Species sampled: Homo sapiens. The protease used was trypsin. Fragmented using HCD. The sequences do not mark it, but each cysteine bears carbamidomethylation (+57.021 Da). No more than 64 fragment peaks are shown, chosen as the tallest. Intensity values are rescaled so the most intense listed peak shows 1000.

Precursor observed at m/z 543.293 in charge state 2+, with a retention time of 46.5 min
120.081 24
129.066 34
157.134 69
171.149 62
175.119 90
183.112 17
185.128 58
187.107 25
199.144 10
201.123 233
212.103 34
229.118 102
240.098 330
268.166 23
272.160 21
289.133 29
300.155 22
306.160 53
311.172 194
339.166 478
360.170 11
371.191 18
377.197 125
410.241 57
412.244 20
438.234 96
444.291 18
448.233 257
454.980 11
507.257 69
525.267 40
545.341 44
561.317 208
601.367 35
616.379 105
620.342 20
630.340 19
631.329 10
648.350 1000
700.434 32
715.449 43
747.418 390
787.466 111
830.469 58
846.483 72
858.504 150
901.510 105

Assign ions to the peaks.
175.119 y1 +R
306.160 y2 +M
377.197 y3 +A
448.233 y4 +A
561.317 y5 +L
648.350 y6 +S
747.418 y7 +V
846.483 y8 +V
240.098 b2 +(-17.03)-QQ
339.166 b3 +V
438.234 b4 +V
525.267 b5 +S
289.133 y2-NH3
360.170 y3-NH3
630.340 y6-H2O
631.329 y6-NH3
507.257 b5-H2O
620.342 b6-H2O
212.103 a2
311.172 a3
410.241 a4
157.134 internal LA-CO
171.149 internal VV-CO
183.112 internal SL-H2O
185.128 internal LA
187.107 internal VS
199.144 internal VV
201.123 internal SL
272.160 internal SLA

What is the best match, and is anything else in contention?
{"(-17.03)-QQVVSLAAMR": "high, 99%"}